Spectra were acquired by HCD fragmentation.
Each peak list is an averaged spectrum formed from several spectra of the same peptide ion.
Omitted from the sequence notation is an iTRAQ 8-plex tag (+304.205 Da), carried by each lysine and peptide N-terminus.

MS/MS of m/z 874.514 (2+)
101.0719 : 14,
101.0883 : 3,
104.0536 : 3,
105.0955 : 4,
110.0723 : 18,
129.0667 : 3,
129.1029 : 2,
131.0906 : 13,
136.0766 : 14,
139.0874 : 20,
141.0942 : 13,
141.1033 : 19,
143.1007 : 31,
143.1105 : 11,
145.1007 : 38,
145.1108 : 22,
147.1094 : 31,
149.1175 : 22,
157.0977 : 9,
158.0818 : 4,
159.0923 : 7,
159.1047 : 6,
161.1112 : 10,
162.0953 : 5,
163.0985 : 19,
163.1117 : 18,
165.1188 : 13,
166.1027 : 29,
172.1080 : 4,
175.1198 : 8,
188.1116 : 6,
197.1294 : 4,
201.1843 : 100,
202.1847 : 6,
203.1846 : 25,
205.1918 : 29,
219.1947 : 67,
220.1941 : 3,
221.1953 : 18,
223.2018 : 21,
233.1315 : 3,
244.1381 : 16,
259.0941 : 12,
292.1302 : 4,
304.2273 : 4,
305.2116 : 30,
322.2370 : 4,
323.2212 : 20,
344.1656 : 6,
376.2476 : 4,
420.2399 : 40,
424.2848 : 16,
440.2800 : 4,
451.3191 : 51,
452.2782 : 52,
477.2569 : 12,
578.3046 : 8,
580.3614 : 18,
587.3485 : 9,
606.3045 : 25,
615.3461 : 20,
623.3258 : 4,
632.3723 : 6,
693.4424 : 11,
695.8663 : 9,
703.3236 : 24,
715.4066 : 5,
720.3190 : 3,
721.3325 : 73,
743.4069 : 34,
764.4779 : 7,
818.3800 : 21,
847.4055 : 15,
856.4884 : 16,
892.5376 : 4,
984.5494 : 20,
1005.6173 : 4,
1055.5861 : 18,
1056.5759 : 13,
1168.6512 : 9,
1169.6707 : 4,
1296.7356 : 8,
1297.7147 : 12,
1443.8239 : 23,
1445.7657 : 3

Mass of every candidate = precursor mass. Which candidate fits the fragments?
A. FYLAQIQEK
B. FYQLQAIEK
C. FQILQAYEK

Which one? B, FYQLQAIEK.

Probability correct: 0.99
Identified fragments: 101.0719 is immonium Q; 136.0766 is immonium Y; 305.2116 is intact tag; 424.2848 is a1; 451.3191 is y1; 452.2782 is b1; 580.3614 is y2; 587.3485 is a2; 615.3461 is b2; 693.4424 is y3; 715.4066 is a3; 743.4069 is b3; 764.4779 is y4; 856.4884 is b4; 892.5376 is y5; 984.5494 is b5; 1005.6173 is y6; 1055.5861 is b6; 1056.5759 is b6 13C; 1168.6512 is b7; 1169.6707 is b7 13C; 1296.7356 is y8; 1297.7147 is b8